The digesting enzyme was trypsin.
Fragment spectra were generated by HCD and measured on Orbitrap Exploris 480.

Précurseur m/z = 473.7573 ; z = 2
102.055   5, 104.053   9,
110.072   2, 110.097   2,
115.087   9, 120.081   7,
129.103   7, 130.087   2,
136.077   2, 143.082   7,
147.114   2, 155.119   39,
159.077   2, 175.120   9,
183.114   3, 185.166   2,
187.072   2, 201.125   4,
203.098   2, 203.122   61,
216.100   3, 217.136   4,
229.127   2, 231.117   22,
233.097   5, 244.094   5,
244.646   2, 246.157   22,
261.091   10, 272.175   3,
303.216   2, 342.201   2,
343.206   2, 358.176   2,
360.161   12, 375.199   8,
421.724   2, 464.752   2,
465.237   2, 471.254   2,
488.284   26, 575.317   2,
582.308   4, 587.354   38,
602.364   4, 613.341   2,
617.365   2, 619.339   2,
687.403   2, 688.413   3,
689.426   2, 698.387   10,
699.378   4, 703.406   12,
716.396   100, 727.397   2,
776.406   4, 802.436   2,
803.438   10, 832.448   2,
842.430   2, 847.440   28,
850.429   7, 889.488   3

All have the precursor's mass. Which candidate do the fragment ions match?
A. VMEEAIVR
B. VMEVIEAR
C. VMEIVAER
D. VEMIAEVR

B, which is VMEVIEAR. Matching the b and y ions to the spectrum gives 6 for A, 10 for B, 7 for C and 4 for D.

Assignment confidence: near certain
Marked peaks:
* 716.396 = y6
* 203.122 = a2
* 587.354 = y5
* 847.440 = y7
* 488.284 = y4
* 246.157 = y2
* 231.117 = b2
* 360.161 = b3
* 261.091 = internal ME
* 698.387 = y6-H2O
* 175.120 = y1
* 104.053 = immonium M
* 375.199 = y3
* 102.055 = immonium E
* 233.097 = internal ME-CO
* 358.176 = y3-NH3
* 244.646 = y4++
* 471.254 = y4-NH3
* 464.752 = precursor-H2O++
* 342.201 = internal EVI